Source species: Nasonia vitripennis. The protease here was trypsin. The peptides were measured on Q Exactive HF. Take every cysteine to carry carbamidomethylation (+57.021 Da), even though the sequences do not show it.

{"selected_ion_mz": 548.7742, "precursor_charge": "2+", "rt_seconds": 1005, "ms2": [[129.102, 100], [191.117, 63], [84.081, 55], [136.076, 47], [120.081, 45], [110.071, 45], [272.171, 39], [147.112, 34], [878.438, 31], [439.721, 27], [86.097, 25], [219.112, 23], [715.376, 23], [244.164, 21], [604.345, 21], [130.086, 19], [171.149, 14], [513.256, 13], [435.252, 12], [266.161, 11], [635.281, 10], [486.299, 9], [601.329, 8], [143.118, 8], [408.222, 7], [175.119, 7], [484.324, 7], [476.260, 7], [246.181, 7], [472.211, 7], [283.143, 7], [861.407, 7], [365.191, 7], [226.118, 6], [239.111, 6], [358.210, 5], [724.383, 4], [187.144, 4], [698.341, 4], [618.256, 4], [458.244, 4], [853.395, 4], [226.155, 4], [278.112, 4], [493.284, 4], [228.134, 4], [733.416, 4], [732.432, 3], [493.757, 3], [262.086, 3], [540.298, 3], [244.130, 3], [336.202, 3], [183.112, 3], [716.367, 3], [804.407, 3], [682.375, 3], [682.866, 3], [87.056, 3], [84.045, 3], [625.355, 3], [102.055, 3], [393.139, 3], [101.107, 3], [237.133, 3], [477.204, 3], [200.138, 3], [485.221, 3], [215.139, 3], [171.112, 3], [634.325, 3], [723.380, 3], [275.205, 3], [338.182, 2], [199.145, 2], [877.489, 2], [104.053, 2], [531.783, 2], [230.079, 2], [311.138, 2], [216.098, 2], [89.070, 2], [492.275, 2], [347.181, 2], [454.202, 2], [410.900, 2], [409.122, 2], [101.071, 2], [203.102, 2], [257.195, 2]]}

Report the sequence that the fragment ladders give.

Precursor: m/z 548.7742; charge: 2+; neutral mass: 1095.534 Da.

The y-ion series, read from the C-terminus, with a start of 19.018 (water plus a proton):
y1 147.112: +128.094 = K
y2 244.164: +97.052 = P
y3 358.210: +114.046 = N
y4 486.299: +128.089 = K
y5 601.329: +115.030 = D
y6 715.376: +114.047 = N
y7 878.438: +163.062 = Y
The gap from the last y ion to the whole peptide (MH+) is 218.10, which corresponds to a gap that fits A + F (order open)

Partial sequence: {218.10}YNDKNPK.

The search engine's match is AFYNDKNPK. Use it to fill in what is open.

218.10: AF, 218.106 by calculation
The whole peptide comes to 1095.535 Da, against 1095.534 measured.

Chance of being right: 99%
Annotation: 84.081 Imm-K-NH3 | 87.056 Imm-N | 101.107 Imm-K | 120.081 Imm-F | 129.102 y1-H2O | 130.086 y1-NH3 | 136.076 Imm-Y | 147.112 y1 | 191.117 a2 | 219.112 b2 | 226.155 y2-H2O | 244.130 internal-DK | 244.164 y2 | 278.112 internal-YN | 283.143 internal-FY-CO | 311.138 internal-FY | 358.210 y3 | 393.139 internal-YND | 439.721 y7(2+) | 472.211 internal-NDKN | 486.299 y4 | 513.256 y8(2+) | 601.329 y5 | 698.341 y6-NH3 | 715.376 y6 | 861.407 y7-NH3 | 878.438 y7